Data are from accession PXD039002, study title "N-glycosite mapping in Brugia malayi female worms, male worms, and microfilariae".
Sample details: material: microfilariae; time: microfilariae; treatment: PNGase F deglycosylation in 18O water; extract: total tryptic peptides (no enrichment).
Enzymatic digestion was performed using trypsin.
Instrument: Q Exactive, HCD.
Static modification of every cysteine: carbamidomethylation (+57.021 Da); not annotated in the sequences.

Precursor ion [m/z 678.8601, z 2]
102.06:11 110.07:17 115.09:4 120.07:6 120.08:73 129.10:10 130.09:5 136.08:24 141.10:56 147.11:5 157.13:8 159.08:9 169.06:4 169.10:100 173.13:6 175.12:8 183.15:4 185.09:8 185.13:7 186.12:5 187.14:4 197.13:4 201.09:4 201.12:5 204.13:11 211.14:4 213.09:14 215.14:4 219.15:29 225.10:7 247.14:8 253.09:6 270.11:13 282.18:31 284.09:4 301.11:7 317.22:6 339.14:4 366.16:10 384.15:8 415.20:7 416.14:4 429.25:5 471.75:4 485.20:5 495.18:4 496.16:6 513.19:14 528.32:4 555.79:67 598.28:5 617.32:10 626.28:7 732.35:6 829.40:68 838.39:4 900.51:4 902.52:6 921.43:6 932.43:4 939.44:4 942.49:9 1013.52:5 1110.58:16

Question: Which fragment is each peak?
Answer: 147.11 y1 +K, 204.13 y2 +G, 317.22 y3 +I, 617.32 y6 +GNE, 732.35 y7 +D, 829.40 y8 +P, 415.20 y8^2, 942.49 y9 +L, 471.75 y9^2, 1013.52 y10 +A, 1110.58 y11 +P, 555.79 y11^2, 247.14 b2 +FV, 528.32 b5 +PAL, 129.10 y1-H2O, 130.09 y1-NH3, 186.12 y2-H2O, 219.15 a2, 141.10 internal PA-CO, 157.13 internal AL-CO, 169.10 internal PA, 183.15 internal LP-CO, 185.09 internal PD-CO, 185.13 internal AL, 197.13 internal VP, 211.14 internal LP, 213.09 internal PD, 270.11 internal PDG, 282.18 internal PAL, 301.11 internal GNE, 384.15 internal PDGN, 416.14 internal DGNE, 513.19 internal PDGNE, 626.28 internal PDGNEI, 102.06 Imm-E, 120.08 Imm-F

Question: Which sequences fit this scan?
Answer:
- FVPALPDGNEIGK - high, 99%

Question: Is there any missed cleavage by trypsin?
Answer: No missed sites.

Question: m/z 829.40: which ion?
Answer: Ion: y8. m/z: 829.40. Corresponds to the last 8 residues (PDGNEIGK), charge 1+.

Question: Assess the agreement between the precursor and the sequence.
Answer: Since the calculated m/z is 678.8615, the error works out to -2.1 ppm.

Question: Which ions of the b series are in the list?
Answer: b2 and b5.